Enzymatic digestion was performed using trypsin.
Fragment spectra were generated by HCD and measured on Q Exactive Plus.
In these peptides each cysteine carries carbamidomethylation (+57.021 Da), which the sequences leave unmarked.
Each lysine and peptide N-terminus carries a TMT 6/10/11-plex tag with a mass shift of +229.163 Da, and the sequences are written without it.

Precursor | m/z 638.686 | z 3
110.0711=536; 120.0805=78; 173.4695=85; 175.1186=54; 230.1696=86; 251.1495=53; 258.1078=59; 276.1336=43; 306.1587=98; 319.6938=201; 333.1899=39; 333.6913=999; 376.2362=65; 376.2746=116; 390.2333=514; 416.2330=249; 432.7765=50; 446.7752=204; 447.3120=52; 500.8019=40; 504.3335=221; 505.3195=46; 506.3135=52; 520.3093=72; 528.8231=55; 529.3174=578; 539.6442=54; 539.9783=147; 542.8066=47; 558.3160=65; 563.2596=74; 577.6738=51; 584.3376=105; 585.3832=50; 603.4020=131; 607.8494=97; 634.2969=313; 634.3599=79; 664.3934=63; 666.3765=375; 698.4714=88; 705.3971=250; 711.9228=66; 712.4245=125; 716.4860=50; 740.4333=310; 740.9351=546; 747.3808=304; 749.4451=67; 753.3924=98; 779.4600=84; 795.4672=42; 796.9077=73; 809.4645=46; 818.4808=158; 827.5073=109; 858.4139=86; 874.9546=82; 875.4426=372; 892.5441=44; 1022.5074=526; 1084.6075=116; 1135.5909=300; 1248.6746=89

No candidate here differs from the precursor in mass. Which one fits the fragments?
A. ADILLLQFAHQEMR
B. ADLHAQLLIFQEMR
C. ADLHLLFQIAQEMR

Which one? C, ADLHLLFQIAQEMR. The matched b and y ions number 6 for A, 9 for B and 20 for C.

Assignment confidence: 99%
Annotation: 110.0711 is H immonium, 120.0805 is F immonium, 175.1186 is y1, 230.1696 is intact tag, 251.1495 is internal-LH, 258.1078 is internal-QE, 276.1336 is internal-FQ, 306.1587 is y2, 333.6913 is b4²⁺, 390.2333 is b5²⁺, 416.2330 is b2, 446.7752 is b6²⁺, 520.3093 is b7²⁺, 529.3174 is b3, 563.2596 is y4, 584.3376 is b8²⁺, 634.2969 is y5, 666.3765 is b4, 740.4333 is b11²⁺, 740.9351 is b11²⁺+i, 747.3808 is y6, 779.4600 is b5, 858.4139 is y7-NH3, 875.4426 is y7, 892.5441 is b6, 1022.5074 is y8, 1135.5909 is y9, 1248.6746 is y10